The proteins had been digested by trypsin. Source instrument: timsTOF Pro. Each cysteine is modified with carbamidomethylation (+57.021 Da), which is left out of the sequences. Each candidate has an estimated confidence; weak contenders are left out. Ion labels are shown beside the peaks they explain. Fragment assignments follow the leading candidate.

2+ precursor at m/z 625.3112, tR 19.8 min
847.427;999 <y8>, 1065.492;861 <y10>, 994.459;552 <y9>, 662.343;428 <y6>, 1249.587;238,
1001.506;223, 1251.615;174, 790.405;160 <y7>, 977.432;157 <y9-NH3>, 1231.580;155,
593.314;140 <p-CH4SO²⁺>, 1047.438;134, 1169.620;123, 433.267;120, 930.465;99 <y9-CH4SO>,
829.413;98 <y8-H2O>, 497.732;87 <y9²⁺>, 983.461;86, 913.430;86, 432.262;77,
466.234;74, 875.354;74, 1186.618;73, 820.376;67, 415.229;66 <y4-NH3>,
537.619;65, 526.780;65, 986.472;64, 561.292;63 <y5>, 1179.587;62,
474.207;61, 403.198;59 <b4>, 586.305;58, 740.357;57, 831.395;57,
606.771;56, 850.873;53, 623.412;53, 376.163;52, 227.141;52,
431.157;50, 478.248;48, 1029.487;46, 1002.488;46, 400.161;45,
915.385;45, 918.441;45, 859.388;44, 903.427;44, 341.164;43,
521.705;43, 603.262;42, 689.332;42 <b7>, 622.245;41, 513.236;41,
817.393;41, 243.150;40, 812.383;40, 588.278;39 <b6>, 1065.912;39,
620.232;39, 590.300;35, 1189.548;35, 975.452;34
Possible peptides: {"AIAM[Oxidation]GQTEGLSR": 0.99}
Calculated monoisotopic mass: 1248.6132 Da; Intensity explained: 53%